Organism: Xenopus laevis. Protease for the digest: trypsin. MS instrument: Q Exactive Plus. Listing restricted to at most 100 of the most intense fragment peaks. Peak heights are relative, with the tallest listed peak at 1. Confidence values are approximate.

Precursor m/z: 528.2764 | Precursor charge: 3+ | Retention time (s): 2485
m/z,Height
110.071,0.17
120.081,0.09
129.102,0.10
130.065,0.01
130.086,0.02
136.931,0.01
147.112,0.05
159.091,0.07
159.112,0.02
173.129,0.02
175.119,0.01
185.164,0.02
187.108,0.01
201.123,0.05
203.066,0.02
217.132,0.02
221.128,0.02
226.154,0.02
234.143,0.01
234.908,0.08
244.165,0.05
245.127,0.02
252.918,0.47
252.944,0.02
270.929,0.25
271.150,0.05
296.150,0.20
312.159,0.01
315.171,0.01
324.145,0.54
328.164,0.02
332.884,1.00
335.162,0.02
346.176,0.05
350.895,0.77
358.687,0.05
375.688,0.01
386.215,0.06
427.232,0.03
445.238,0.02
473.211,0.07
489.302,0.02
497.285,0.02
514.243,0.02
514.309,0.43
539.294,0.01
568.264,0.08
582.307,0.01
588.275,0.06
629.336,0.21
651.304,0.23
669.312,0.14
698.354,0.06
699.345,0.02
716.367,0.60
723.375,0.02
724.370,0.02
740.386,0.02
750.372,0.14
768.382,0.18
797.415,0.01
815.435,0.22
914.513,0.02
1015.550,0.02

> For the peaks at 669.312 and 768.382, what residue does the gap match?
A gap of 99.070 fits valine (V), residue mass 99.068.

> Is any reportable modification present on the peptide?
Modifications to report: none.

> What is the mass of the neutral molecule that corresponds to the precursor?
A neutral mass of 1581.807 Da follows from (m/z − 1.00728) × 3.

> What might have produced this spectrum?
HWPFTVVSDGGRPK
ID confidence: 99%

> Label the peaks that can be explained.
147.112 is y1, 244.165 is y2, 514.309 is y5, 629.336 is y6, 315.171 is y6++, 716.367 is y7, 358.687 is y7++, 815.435 is y8, 1015.550 is y10, 723.375 is y13++, 324.145 is b2, 568.264 is b4, 669.312 is b5, 335.162 is b5++, 768.382 is b6, 129.102 is y1-H2O, 130.086 is y1-NH3, 226.154 is y2-H2O, 497.285 is y5-NH3, 698.354 is y7-H2O, 699.345 is y7-NH3, 651.304 is b5-H2O, 750.372 is b6-H2O, 375.688 is b6-H2O++, 296.150 is a2, 740.386 is a6, 159.112 is internal VS-CO, 173.129 is internal TV-CO, 187.108 is internal VS, 201.123 is internal TV, 203.066 is internal SD, 217.132 is internal PF-CO, 245.127 is internal PF, 271.150 is internal GGR, 328.164 is internal PFT-H2O, 346.176 is internal PFT, 110.071 is imm H, 120.081 is imm F, 159.091 is imm W

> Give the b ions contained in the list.
b2, b4, b5 and b6.

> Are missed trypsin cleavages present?
It has none.

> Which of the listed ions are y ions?
y1, y2, y5, y6, y7, y8, y10 and y13.

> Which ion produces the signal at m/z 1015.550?
m/z 1015.550 = y10; the last 10 residues (TVVSDGGRPK), charge 1+.